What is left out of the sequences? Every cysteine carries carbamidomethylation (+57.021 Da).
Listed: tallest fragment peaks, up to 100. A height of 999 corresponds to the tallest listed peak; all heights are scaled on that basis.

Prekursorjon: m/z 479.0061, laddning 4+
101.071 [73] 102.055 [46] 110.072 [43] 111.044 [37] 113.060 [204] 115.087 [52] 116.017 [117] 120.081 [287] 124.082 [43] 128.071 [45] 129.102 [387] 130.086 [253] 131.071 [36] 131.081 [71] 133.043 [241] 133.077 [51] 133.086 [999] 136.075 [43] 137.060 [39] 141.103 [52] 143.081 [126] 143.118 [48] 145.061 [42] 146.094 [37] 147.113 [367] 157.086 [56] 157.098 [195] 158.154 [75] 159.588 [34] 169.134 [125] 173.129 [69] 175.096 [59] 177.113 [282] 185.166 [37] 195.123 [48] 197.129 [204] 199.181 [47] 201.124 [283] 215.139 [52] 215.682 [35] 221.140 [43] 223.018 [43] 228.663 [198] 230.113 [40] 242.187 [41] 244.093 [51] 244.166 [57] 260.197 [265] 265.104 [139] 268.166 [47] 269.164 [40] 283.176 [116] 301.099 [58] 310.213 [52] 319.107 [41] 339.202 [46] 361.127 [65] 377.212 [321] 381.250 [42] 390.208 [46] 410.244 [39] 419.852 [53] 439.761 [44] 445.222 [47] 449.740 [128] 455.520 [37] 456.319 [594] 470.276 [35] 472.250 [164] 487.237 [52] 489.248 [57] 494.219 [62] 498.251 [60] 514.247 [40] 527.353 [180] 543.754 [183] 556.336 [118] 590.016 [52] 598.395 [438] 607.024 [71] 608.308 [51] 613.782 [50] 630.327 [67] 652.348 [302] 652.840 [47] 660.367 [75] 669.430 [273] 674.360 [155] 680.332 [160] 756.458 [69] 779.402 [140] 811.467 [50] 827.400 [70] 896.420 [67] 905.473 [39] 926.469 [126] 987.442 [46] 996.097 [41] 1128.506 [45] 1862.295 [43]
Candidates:
- VGADLSHVFCASAAAPVIK (almost certain)
PTMs: only the fixed ones
Error: +4.0 ppm
Matched intensity: 43%
Bond coverage: 12 of 18
Protein match: ATP-dependent (S)-NAD(P)H-hydrate dehydratase (NAXD, Q8IW45)
Position in protein: 99-117
Organism: Homo sapiens
Precursor neutral mass: 1911.995 Da
Order not fixed by the main ion series: V1-G2, A3-H7, P16-V17
Ions assigned: 147.113 (y1), 260.197 (y2), 456.319 (y4), 228.663 (y4 2+), 527.353 (y5), 598.395 (y6), 669.430 (y7), 756.458 (y8), 157.098 (b2), 680.332 (b7), 779.402 (b8), 390.208 (b8 2+), 926.469 (b9), 543.754 (b10 2+), 827.400 (b17 2+), 130.086 (y1-NH3), 242.187 (y2-H2O), 613.782 (b12-H2O 2+), 129.102 (a2), 230.113 (internal ASA), 244.093 (internal GAD), 268.166 (internal APV), 301.099 (internal CAS-H2O), 310.213 (internal PVI), 319.107 (internal CAS), 339.202 (internal AAPV), 381.250 (internal APVI), 110.072 (Imm-H), 120.081 (Imm-F), 133.043 (Imm-C(cam))

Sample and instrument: organism=Homo sapiens. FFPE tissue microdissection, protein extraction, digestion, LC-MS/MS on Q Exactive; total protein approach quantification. Sample conditions: material: colorectal tissue, microdissected cells (FFPE); clinical group: adenoma. Protease used: trypsin. Fragmentation mode: HCD.